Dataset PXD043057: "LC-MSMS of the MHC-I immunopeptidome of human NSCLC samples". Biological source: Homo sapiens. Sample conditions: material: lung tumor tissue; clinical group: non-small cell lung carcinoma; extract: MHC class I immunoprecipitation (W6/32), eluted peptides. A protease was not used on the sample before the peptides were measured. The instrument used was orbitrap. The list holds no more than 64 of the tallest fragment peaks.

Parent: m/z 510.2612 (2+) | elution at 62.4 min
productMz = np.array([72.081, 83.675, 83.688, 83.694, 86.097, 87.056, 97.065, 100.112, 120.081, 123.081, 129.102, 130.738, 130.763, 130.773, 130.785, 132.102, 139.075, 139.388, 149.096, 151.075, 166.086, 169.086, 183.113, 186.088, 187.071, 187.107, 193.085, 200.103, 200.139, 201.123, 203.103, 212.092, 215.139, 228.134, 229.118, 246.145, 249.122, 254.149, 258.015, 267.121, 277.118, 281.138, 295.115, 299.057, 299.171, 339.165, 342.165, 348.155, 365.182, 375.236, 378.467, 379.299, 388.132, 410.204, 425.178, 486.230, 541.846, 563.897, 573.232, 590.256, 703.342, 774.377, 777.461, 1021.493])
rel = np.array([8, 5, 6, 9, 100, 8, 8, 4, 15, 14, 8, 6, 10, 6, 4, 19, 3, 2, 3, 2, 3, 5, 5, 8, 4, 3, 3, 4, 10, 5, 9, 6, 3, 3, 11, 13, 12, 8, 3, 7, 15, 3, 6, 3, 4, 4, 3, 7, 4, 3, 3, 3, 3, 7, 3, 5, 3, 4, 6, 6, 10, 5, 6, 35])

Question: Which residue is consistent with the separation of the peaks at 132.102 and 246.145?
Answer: The spacing comes out at 114.043. That corresponds to asparagine (N), residue mass 114.043.

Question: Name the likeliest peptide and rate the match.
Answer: FEAQGGLANI
Match confidence: 0.99
Lower-ranked matches: none

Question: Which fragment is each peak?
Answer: [(86.097, "imm L/I"), (132.102, "y1"), (277.118, "b2"), (120.081, "imm F"), (246.145, "y2"), (249.122, "a2"), (229.118, "y2-17"), (703.342, "b7"), (186.088, "internal QG"), (87.056, "imm N"), (348.155, "b3"), (590.256, "b6"), (573.232, "b6-17"), (774.377, "b8"), (200.103, "internal AQ"), (299.171, "y3-18"), (228.134, "y2-18")]